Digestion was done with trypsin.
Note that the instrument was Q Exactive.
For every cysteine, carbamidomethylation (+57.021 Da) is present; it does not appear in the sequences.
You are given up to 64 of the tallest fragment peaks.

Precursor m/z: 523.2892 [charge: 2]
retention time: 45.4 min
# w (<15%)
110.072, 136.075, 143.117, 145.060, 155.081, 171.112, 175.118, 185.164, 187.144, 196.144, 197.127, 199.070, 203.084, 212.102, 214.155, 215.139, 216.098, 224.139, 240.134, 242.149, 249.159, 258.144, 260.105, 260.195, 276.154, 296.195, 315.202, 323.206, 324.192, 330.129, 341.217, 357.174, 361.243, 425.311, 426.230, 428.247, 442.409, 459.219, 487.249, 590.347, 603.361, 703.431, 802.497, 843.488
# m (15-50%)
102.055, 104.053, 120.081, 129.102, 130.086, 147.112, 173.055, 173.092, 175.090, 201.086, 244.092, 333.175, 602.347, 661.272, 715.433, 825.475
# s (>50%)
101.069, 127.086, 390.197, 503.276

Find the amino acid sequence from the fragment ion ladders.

From precursor m/z 523.2892 and charge 2+, the neutral mass comes to 1044.564 Da.

y series (read from the C-terminus; start 19.018, water plus a proton):
y1 147.112: +128.094 = K
y2 276.154: +129.042 = E
y3 333.175: +57.021 = G
y4 390.197: +57.022 = G
y5 503.276: +113.079 = L/I
y6 602.347: +99.071 = V
y7 715.433: +113.086 = L/I
y8 843.488: +128.055 = Q
Subtract the last y ion from the whole peptide (MH+): 202.08 = a gap that could be A + M, or T + T

Putting the steps together: <202.08>QLVLGGEK. This is not a full sequence. I and L are not distinguished.

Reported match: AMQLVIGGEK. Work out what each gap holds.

AM weighs 202.078, for the gap of 202.08.
Calculated mass 1044.564 Da; observed 1044.564 Da.

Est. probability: 99%
Annotation:
  147.112 y1
  276.154 y2
  333.175 y3
  390.197 y4
  503.276 y5
  602.347 y6
  715.433 y7
  843.488 y8
  203.084 b2
  129.102 y1-H2O
  130.086 y1-NH3
  258.144 y2-H2O
  825.475 y8-H2O
  175.090 a2
  244.092 internal GGE
  341.217 internal QLV
  357.174 internal IGGE
  102.055 immonium E
  104.053 immonium M